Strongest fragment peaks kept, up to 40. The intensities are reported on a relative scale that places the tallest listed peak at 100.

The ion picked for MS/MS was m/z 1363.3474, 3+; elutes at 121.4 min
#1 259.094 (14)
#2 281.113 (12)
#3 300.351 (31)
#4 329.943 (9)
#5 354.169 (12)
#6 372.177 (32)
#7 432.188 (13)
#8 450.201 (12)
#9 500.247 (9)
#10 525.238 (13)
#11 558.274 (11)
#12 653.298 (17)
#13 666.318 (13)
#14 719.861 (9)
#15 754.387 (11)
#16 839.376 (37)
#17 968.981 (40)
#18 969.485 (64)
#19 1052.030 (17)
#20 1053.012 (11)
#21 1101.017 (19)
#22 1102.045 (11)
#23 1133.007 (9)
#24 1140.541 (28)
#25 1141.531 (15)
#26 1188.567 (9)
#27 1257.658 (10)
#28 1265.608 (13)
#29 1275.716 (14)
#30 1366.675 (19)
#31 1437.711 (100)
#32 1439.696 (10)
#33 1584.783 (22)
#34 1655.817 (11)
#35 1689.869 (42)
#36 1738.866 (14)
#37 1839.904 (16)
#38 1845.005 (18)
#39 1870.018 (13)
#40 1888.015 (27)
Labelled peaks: 1437.711 (y12) | 969.485 (y17++ isotope) | 968.981 (y17++) | 839.376 (y6) | 372.177 (b3) | 1140.541 (y9) | 1888.015 (b17) | 1584.783 (y13) | 1101.017 (y19++) | 653.298 (y5) | 1839.904 (y16) | 259.094 (b2) | 1870.018 (b17-H2O) | 525.238 (y4) | 354.169 (b3-H2O) | 1655.817 (y14)
Suggested sequence: EEILQPPEPHPVPPILTPS[+79.9663]PPSAFPTVTTVWQDNDR[+6.0201] (confidence 0.90)
PTMs: phosphorylation on S19 and a heavy SILAC label on R36
Elemental formula: C177[13C]6H278N45O59P
Monoisotopic mass: 4087.0075 Da
Precursor error: +3.1 ppm
Cleavages seen: 12 of 35
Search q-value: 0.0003
Species: Homo sapiens
Measured neutral mass: 4087.020 Da
Order not fixed by the main ion series: L4-T17, P18-S19, P21-S22, P25-V27, T28-V30, D33-R36

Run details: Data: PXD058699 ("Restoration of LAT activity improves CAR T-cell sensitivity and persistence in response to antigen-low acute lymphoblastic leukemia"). Taxonomy: Homo sapiens. The sample: strain: Jurkat (CD22BBz CAR clone) co-incubated with NALM6; material: cells; time: 15 min co-incubation; extract: phosphopeptides (TiO2 and Fe-NTA enrichment); fraction: high pH fraction 6. The digestion used trypsin. The fragmentation method was HCD, and the measurements were made on Q Exactive HF-X.